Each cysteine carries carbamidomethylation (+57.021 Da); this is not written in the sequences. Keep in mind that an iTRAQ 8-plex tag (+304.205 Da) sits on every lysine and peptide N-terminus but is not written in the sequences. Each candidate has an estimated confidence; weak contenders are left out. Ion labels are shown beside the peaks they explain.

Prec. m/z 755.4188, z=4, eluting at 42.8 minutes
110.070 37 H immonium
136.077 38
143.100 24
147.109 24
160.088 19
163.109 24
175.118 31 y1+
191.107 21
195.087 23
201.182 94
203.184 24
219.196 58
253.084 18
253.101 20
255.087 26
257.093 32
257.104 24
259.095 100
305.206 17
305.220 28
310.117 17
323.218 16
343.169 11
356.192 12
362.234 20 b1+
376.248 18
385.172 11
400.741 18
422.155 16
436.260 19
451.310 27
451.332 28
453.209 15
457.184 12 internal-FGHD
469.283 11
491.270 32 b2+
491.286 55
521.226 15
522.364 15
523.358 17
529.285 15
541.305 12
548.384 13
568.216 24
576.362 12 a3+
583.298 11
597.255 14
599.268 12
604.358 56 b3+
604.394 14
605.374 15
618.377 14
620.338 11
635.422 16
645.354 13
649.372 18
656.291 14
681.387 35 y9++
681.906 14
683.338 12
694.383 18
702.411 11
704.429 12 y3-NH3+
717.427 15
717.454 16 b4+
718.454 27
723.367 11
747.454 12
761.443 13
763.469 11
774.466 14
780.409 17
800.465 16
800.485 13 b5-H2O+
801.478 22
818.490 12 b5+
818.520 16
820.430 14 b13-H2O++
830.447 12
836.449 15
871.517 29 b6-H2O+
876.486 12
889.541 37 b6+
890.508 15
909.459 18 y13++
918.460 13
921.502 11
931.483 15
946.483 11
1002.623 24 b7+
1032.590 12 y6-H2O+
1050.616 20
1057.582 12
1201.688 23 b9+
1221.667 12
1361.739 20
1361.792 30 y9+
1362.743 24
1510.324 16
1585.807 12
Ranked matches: {"GEILTALAQFGHDPTLEEANKR": 0.90}
Calculated monoisotopic mass: 3017.6396 Da
Error: +2.2 ppm
Bonds covered: 10 of 21
From protein: Aminopeptidase (Ahy_A08g038721, A0A445BU74)
Protein positions: 663-684

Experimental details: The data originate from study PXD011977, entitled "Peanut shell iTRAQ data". The sample under study is from Arachis hypogaea. The sample: run type: fraction series; material: shell; extract: high-pH reversed-phase peptide fraction; itraq channels: mixed treatment conditions. Digestion: trypsin. The instrument used was TripleTOF 5600.